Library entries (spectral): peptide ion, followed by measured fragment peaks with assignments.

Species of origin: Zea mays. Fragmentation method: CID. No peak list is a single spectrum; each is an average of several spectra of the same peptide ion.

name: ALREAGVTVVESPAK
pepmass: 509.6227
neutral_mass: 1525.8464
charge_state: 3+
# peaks
(199.141 13%)
(213.158 53%)
(256.163 12%)
(284.159 16%)
(312.228 44%)
(315.203 34%) (y3)
(315.676 11%) (y6++)
(335.207 31%)
(390.719 24%) (b8-H2O++)
(399.724 33%) (b8++)
(402.233 30%) (y4)
(409.716 32%)
(413.072 12%)
(415.732 19%) (y8++)
(440.249 18%) (b9-H2O++)
(440.575 21%)
(440.912 23%)
(443.210 22%)
(445.289 15%)
(456.702 14%)
(459.715 67%)
(468.756 15%)
(487.263 15%)
(494.246 11%)
(497.253 12%)
(497.765 14%)
(499.730 15%)
(500.259 16%)
(502.259 15%)
(504.286 22%)
(506.246 14%)
(511.290 23%)
(512.260 24%)
(512.287 17%)
(513.277 21%)
(529.292 20%) (y11++)
(531.245 13%)
(531.276 47%) (y5)
(532.321 38%)
(532.781 23%)
(545.312 14%)
(561.292 94%)
(568.276 13%)
(598.329 41%) (b6)
(610.824 80%)
(628.358 12%)
(630.345 85%) (y6)
(631.336 17%)
(631.371 22%)
(632.352 12%)
(659.289 12%)
(660.359 100%)
(662.315 24%)
(669.402 20%) (a7)
(677.302 17%)
(697.400 38%) (b7)
(702.424 17%)
(729.414 28%) (y7)
(780.435 19%) (b8-H2O)
(789.458 23%)
(798.446 32%) (b8)
(821.367 15%)
(830.458 18%) (y8)
(993.517 13%)
//
Certainty: firm